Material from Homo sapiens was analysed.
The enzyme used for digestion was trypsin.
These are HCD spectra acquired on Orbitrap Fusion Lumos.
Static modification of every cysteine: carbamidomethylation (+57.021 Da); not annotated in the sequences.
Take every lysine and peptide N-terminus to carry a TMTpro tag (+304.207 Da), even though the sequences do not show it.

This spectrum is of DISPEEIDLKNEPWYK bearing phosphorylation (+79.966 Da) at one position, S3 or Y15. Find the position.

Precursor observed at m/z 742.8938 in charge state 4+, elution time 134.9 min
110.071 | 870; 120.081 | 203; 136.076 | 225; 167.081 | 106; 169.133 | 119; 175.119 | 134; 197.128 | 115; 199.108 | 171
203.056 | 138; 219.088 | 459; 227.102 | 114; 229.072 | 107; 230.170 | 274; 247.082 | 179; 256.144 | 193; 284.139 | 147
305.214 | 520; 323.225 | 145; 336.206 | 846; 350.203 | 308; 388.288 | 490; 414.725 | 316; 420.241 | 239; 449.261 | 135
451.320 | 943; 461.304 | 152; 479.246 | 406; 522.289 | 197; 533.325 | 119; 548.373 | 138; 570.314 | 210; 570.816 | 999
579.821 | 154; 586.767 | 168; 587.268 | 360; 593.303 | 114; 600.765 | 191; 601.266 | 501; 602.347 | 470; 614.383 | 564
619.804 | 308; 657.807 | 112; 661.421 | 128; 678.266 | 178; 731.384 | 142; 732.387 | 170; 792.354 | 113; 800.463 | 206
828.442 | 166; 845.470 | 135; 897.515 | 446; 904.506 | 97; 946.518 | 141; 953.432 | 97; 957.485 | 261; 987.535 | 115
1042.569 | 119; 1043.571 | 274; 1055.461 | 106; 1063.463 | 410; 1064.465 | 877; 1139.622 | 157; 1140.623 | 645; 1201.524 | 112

The peptide is DIS(+79.97)PEEIDLKNEPWYK, with the modification on S3. Ion(s) y2 at 614.383, y3 at 800.463 and y4 at 897.515: match for S3, no match for Y15.

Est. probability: 0.99
Peak identities: 451.320 [y1 +K]; 614.383 [y2 +Y]; 800.463 [y3 +W]; 897.515 [y4 +P]; 449.261 [y4++]; 420.241 [b1 +D]; 533.325 [b2 +I]; 1055.461 [b6]; 602.347 [b3-H3PO4]; 828.442 [b5-H3PO4]; 957.485 [b6-H3PO4]; 987.535 [b12-H3PO4++]; 661.421 [int(DLK)]; 136.076 [Y immonium]; 305.214 [tag ion]